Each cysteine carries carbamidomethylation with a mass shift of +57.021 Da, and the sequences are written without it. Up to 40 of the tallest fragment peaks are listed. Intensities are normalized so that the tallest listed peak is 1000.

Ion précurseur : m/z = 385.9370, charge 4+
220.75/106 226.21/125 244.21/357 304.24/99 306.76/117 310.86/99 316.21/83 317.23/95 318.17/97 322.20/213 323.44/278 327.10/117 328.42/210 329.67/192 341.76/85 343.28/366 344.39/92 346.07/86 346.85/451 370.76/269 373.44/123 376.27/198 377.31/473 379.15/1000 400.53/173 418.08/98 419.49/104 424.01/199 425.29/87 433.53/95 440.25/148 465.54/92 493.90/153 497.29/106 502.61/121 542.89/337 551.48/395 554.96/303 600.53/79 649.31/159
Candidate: KHS[+79.9663]PDRQDGPVPK
Confidence in the match: 99%
Modified residues: phosphorylation on S3 | Formula: C62H102N21O23P | Monoisotopic mass: 1539.7195 Da | Precursor mass error: -0.4 ppm | Bonds covered: 8 of 12 | Protein: G-patch domain and KOW motifs-containing protein (Gpkow, Q56A08) | Precursor neutral mass: 1539.719 Da | Stretches of unproven order: K1-S3, P4-D5, P12-K13
Peak labels:
220.75/106(?) 226.21/125(y2-H2O) 244.21/357(y2) 304.24/99(?) 306.76/117(y6++) 310.86/99(?) 316.21/83(?) 317.23/95(?) 318.17/97(?) 322.20/213(?) 323.44/278(b5++) 327.10/117(?) 328.42/210(?) 329.67/192(?) 341.76/85(?) 343.28/366(y3) 344.39/92(?) 346.07/86(?) 346.85/451(?) 370.76/269(y7++) 373.44/123(?) 376.27/198(?) 377.31/473(?) 379.15/1000(?) 400.53/173(?) 418.08/98(?) 419.49/104(?) 424.01/199(?) 425.29/87(?) 433.53/95(?) 440.25/148(y4) 465.54/92(?) 493.90/153(?) 497.29/106(y5) 502.61/121(?) 542.89/337(?) 551.48/395(b9++) 554.96/303(y10++) 600.53/79(b11-H3PO4++) 649.31/159(b11++ or b12-H3PO4++)

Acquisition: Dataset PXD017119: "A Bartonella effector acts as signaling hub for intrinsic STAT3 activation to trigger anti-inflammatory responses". The sample originates from Mus musculus. Data were collected on LTQ Orbitrap Elite. Expect fragment mass errors of up to 0.5 m/z.